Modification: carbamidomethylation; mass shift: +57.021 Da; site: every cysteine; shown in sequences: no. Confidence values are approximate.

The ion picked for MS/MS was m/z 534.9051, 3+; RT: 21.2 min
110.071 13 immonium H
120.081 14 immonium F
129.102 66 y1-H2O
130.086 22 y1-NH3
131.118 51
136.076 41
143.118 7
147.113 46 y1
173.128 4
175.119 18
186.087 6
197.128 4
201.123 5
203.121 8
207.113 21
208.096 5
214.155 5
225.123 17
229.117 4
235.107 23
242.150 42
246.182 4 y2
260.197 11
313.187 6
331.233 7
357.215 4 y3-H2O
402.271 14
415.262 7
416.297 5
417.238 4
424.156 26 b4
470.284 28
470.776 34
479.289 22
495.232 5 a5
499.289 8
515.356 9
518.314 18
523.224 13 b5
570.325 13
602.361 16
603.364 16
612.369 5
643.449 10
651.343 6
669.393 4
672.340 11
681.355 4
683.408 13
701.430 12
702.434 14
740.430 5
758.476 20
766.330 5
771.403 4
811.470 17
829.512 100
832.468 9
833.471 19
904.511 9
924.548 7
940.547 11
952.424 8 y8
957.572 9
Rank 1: HGDNVQDADFEEVK (confidence 90%)
Modifications: none | Formula: C67H99N19O27 | Observed mass: 1601.693 Da | Stretches of unproven order: H1-N4, D7-E12
Probable co-eluting peptide: LQADKIAALK [z=2] - 242.150 b2; 260.197 y2; 313.187 b3; 331.233 y3; 402.271 y4; 515.356 y5; 643.449 y6; 669.393 b6; 740.430 b7; 758.476 y7; 811.470 b8; 829.512 y8; 924.548 b9; 957.572 y9

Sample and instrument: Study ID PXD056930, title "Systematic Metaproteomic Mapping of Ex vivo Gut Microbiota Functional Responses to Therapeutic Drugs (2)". The sample: organism: human gut metagenome; material: feces (ex vivo cultured gut microbiota). enzyme=trypsin. The peptide ions were fragmented by HCD; the mass spectrometer was Orbitrap Exploris 480.